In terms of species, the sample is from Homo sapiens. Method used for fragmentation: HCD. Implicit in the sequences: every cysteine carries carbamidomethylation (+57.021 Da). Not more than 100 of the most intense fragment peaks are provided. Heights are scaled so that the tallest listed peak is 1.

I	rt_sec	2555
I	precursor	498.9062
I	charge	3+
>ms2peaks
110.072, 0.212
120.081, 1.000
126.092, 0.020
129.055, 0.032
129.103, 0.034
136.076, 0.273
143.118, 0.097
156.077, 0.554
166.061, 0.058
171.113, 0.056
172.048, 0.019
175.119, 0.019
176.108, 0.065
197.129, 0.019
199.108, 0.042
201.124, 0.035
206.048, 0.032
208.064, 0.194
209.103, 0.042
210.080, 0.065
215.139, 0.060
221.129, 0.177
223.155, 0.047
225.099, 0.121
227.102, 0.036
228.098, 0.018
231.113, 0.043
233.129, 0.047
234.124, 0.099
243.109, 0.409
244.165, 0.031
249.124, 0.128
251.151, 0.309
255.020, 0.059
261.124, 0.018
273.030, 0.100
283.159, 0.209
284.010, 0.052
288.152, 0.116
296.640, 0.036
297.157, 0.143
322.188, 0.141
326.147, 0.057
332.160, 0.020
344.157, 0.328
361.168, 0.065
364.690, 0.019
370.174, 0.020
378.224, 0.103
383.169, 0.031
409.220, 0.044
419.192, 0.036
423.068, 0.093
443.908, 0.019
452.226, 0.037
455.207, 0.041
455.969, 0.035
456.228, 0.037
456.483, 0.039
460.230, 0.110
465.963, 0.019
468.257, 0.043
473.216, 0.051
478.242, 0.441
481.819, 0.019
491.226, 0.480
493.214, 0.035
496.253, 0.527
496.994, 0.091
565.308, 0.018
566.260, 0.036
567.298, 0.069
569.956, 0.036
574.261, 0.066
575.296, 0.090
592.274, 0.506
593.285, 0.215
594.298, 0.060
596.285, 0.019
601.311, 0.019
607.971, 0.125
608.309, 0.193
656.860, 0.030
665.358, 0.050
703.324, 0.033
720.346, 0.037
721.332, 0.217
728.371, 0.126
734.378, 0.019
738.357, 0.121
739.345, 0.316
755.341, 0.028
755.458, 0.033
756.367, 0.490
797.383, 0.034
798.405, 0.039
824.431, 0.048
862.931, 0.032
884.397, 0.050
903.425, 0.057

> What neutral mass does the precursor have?
Computed: 1493.697 Da. Method: (m/z − 1.00728) × 3.

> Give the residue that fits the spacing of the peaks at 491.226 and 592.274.
The gap is 101.048, which matches threonine (T), residue mass 101.048.

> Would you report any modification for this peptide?
The answer is no.

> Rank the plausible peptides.
LHASSPYFTFTSH
Posterior probability: 99%

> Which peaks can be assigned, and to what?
{"immonium H": 110.072, "immonium F": 120.081, "immonium Y": 136.076, "y1": 156.077, "int HA": 209.103, "int FT-CO": 221.129, "a2": 223.155, "y2-H2O": 225.099, "int FT-H2O": 231.113, "int PY-CO": 233.129, "y2": 243.109, "int FT": 249.124, "b2": 251.151, "int PY": 261.124, "b6-H2O++": 288.152, "y5++": 296.640, "b6++": 297.157, "b3": 322.188, "y3-H2O": 326.147, "y3": 344.157, "y6-H2O++": 361.168, "y6++": 370.174, "int HASS": 383.169, "b4": 409.220, "b8++": 452.226, "a5": 468.257, "y4-H2O": 473.216, "b5-H2O": 478.242, "y4": 491.226, "b5": 496.253, "y5-H2O": 574.261, "b6-H2O": 575.296, "y5": 592.274, "y6-H2O": 721.332, "a7": 728.371, "b7-H2O": 738.357, "y6": 739.345, "b7": 756.367, "y7-H2O": 884.397}